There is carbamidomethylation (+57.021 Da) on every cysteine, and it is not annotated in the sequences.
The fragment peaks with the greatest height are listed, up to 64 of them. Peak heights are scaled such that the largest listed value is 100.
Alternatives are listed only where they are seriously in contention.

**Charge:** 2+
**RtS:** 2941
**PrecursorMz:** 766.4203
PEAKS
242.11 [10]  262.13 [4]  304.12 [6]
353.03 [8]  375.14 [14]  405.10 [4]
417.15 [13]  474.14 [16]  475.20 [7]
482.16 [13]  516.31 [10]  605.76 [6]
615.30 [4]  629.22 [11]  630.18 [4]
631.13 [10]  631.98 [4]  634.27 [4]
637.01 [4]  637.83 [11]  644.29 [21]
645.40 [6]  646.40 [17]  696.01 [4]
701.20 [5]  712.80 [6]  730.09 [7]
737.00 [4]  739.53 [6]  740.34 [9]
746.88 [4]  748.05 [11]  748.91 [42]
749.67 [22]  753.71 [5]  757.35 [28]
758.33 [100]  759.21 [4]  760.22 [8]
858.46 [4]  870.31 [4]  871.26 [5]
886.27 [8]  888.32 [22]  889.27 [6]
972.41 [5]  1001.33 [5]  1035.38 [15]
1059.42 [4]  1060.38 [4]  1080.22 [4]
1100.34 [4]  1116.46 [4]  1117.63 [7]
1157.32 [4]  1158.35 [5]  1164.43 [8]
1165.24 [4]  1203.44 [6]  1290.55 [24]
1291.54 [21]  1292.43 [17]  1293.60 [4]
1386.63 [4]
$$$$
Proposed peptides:
* LQSSGSNTIGLVLDK	99%
Modifications: none
Calculated mass: 1530.8253 Da
Error: +0.5 ppm
Intensity explained: 28%
Bond coverage: 9 of 14
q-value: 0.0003
Measured neutral mass: 1530.826 Da
Peak labels: 242.11 is b2 | 262.13 is y2 | 375.14 is y3 | 474.14 is y4 | 475.20 is y4 M+1 | 644.29 is y6 | 645.40 is y6 M+1 | 740.34 is y7-NH3 | 858.46 is y8 | 870.31 is b9-H2O | 871.26 is b9-NH3 | 888.32 is b9 | 889.27 is b9 M+1 | 972.41 is y9 | 1059.42 is y10 | 1116.46 is y11 | 1290.55 is y13 | 1291.54 is y13 M+1

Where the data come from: Cleavage enzyme: trypsin. Precursor fragmentation: CID. Fragments were measured at unit resolution, so match them within 0.5 m/z.